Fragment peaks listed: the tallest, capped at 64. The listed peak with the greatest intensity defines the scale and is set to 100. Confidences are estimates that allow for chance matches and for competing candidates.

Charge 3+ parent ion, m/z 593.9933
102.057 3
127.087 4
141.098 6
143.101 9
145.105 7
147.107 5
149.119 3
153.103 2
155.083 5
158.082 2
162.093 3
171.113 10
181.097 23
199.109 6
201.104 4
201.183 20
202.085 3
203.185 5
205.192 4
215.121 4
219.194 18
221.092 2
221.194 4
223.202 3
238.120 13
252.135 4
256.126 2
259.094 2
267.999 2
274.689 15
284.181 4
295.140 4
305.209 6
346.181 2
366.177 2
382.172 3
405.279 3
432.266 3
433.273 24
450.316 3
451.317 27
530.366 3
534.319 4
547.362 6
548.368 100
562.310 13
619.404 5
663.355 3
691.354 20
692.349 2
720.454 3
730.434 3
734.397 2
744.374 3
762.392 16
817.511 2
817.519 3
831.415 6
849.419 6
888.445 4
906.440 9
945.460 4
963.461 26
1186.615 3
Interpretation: [iTRAQ8plex]-QEEASGGPTAPK[iTRAQ8plex]
Assignment confidence: 99%
Modified residues: an iTRAQ 8-plex tag on the N-terminus and an iTRAQ 8-plex tag on K12
Elemental formula: C62[13C]14H126N20[15N]2O26
Precursor mass error: -2.4 ppm
Bonds covered: 11 of 11
Precursor neutral mass: 1778.958 Da
Peak identities:
y1	451.317
y2	548.368
y2^2	274.689
y3	619.404
y4	720.454
y5	817.511
b1	433.273
b2	562.310
b3	691.354
b4	762.392
b5	849.419
b6	906.440
b7	963.461
b4-H2O	744.374
b5-H2O	831.415
b6-H2O	888.445
b7-H2O	945.460
a1	405.279
a2	534.319
a3	663.355
a4	734.397
int. GP-CO	127.087
int. GP	155.083
int. GPT-H2O	238.120
int. GPT	256.126
int. EE	259.094
cleaved tag	305.209

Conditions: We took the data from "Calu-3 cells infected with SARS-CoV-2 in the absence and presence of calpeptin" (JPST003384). The sample was prepared from Homo sapiens. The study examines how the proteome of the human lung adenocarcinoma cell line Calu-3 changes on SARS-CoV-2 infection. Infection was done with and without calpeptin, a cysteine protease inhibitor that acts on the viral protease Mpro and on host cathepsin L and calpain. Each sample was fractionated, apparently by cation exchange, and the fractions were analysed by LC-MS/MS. Conditions of this sample: strain: Calu-3; material: cells. Digestion of the proteins employed trypsin. The instrument was TripleTOF 5600.